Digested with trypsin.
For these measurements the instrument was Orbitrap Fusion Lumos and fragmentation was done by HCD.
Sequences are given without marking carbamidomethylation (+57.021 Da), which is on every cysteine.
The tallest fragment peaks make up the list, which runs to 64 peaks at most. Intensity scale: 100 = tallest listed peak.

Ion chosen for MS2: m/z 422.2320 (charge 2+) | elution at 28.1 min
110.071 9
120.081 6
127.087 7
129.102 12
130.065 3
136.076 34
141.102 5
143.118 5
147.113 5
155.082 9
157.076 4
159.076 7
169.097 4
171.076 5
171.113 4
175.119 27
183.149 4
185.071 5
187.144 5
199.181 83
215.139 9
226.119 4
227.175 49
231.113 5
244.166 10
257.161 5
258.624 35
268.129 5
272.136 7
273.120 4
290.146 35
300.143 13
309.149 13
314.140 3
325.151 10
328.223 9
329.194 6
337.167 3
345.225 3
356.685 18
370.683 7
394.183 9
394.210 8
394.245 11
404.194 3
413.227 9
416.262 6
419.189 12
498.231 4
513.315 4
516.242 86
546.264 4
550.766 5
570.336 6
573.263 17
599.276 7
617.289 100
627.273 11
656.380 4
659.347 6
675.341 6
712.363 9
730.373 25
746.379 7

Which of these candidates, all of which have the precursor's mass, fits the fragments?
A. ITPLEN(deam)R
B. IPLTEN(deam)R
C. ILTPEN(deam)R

Candidate C.

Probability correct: 0.99
Ions assigned: y1 175.119, y2 290.146, y3 419.189, y4 516.242, y4 2+ 258.624, y5 617.289, y5 2+ 309.149, y6 730.373, b2 227.175, b3 328.223, y2-H2O 272.136, y2-NH3 273.120, y4-H2O 498.231, y5-H2O 599.276, y5-H2O 2+ 300.143, y6-H2O 712.363, y6-H2O 2+ 356.685, a2 199.181, parent-H2O 2+ 413.227, int. LT-CO 187.144, int. LT 215.139